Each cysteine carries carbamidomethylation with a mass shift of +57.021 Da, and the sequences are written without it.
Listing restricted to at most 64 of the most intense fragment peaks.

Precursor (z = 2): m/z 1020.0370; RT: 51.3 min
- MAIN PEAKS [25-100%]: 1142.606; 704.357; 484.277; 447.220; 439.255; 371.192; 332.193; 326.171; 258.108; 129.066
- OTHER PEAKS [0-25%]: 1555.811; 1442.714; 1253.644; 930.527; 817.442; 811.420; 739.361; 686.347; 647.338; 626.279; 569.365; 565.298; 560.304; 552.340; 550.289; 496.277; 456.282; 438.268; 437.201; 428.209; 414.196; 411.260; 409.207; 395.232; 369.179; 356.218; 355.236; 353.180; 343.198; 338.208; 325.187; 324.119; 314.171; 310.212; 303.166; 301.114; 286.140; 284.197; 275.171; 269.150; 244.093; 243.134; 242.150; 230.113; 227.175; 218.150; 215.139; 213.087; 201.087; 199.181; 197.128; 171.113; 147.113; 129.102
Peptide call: GAELLLGDQPDLIGSLDGGAK (prob. 0.99)
Calculated mass: 2038.0582 Da
Precursor error: +0.6 ppm
Intensity explained: 85%
Bond coverage: 16 of 20
What each peak is: 129.066 (b2) | 129.102 (y1-H2O) | 147.113 (y1) | 171.113 (internal LG) | 199.181 (internal LL-CO) | 201.087 (internal AE) | 213.087 (internal PD) | 215.139 (internal EL-CO) | 218.150 (y2) | 227.175 (internal LL) | 230.113 (a3) | 243.134 (internal EL) | 244.093 (internal DQ) | 258.108 (b3) | 275.171 (y3) | 284.197 (internal LLG) | 286.140 (internal LGD) | 301.114 (internal GDQ) | 314.171 (internal AEL) | 326.171 (internal PDL) | 332.193 (y4) | 338.208 (internal ELL-H2O) | 343.198 (a4) | 353.180 (b4-H2O) | 356.218 (internal ELL) | 371.192 (b4) | 414.196 (internal LGDQ) | 439.255 (internal PDLI) | 447.220 (y5) | 456.282 (a5) | 484.277 (b5) | 496.277 (internal PDLIG) | 560.304 (y6) | 647.338 (y7) | 686.347 (y8-H2O) | 704.357 (y8) | 817.442 (y9) | 930.527 (y10) | 1142.606 (y12) | 1253.644 (y13-NH3) | 1442.714 (y15)

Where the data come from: Recorded for this sample: run type: standard. Fragmentation by HCD. The peptides are synthetic standards.